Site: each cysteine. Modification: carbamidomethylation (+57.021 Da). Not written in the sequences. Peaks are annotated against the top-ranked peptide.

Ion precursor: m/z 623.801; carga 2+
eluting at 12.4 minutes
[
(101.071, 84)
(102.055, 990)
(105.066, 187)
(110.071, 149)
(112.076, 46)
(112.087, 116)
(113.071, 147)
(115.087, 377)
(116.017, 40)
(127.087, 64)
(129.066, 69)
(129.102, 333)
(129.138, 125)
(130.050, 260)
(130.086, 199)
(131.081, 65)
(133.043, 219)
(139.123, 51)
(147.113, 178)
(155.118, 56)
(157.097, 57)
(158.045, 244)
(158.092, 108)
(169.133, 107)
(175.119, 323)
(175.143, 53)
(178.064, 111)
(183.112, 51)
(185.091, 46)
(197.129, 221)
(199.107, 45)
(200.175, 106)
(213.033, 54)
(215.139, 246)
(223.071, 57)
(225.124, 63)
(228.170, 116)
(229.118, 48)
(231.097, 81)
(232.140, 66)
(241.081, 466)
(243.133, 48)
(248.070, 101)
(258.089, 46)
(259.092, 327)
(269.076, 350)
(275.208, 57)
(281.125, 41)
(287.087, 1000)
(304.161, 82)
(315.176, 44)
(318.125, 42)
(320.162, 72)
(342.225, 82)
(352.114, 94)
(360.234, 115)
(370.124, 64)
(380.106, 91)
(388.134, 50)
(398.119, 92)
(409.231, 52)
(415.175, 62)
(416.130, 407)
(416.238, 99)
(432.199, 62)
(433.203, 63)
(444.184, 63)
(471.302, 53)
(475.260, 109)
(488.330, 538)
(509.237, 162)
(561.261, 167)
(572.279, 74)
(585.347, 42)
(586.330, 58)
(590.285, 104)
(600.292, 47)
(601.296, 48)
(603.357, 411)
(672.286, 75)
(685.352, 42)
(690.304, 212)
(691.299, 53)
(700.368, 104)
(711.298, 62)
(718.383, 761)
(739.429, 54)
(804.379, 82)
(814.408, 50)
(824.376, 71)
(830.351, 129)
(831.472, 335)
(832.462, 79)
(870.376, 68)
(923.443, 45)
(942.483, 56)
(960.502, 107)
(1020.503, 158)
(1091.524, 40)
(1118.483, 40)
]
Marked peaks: y1 at 147.113 | y2 at 275.208 | y4 at 488.330 | y5 at 603.357 | y6 at 718.383 | y7 at 831.472 | y7++ at 416.238 | y8 at 960.502 | b1 at 158.045 | b2 at 287.087 | b3 at 416.130 | y1-H2O at 129.102 | y1-NH3 at 130.086 | y4-NH3 at 471.302 | y5-H2O at 585.347 | y5-NH3 at 586.330 | y6-H2O at 700.368 | b2-H2O at 269.076 | b3-H2O at 398.119 | a1 at 130.050 | a2 at 259.092 | a3 at 388.134 | int GRK at 342.225 | int DDGR at 444.184 | E immonium at 102.055 | R-NH3 immonium at 112.087
Likeliest peptide: (fo)-EEEIDDGRKK (prob. 90%)
Chemical formula: C50H83N15O22 | Monoisotopic mass: 1245.5837 Da | Observed mass: 1245.587 Da | Order not shown by the fragments: G7-R8

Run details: Peptides were produced with trypsin as the protease. Which instrument? Q Exactive.